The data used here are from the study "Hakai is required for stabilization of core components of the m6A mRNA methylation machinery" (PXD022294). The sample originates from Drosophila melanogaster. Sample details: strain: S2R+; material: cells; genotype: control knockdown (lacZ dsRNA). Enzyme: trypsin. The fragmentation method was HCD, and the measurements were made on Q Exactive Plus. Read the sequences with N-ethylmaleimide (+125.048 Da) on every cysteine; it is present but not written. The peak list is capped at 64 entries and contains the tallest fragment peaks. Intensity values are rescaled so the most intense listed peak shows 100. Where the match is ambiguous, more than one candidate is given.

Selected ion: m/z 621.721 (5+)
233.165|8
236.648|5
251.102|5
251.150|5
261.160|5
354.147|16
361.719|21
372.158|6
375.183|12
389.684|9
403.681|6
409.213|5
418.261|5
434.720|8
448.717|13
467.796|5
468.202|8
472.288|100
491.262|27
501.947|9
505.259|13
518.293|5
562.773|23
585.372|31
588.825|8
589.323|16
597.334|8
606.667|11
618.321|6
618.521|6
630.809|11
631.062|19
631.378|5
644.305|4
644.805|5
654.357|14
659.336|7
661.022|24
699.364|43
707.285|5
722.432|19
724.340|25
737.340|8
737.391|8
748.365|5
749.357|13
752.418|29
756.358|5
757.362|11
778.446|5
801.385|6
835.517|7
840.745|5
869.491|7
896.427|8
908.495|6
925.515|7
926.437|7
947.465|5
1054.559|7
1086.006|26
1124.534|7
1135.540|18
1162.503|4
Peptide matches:
1. GYRKEDFLDYGEKPVNSGDVLHLPTVR | very high
Chemical formula: C139H214N38O43
Calculated mass: 3103.5727 Da
Explained intensity: 72%
Backbone bonds with an ion: 14 of 26
Residues whose order the peaks leave open: G1-D6, G11-E12, P14-V15, S17-D19, P24-R27
Matched peaks:
  472.288 y4
  236.648 y4^2+
  585.372 y5
  722.432 y6
  361.719 y6^2+
  835.517 y7
  418.261 y7^2+
  467.796 y8^2+
  597.334 y11^2+
  654.357 y12^2+
  752.418 y14^2+
  501.947 y14^3+
  606.667 y17^3+
  661.022 y18^3+
  699.364 y19^3+
  749.357 b6
  375.183 b6^2+
  896.427 b7
  448.717 b7^2+
  505.259 b8^2+
  1124.534 b9
  562.773 b9^2+
  644.305 b10^2+
  737.340 b12^2+
  801.385 b13^2+
  1086.006 b19^2+
  724.340 b19^3+
  1135.540 b20^2+
  757.362 b20^3+
  840.745 b22^3+
  588.825 y11-NH3^2+
  947.465 b16-H2O^2+
  618.321 parent-NH3^5+
  233.165 internal FL-CO
  251.150 internal LH
  261.160 internal FL
  618.521 parent-NH3^5+ M+1
  644.805 b10^2+ M+1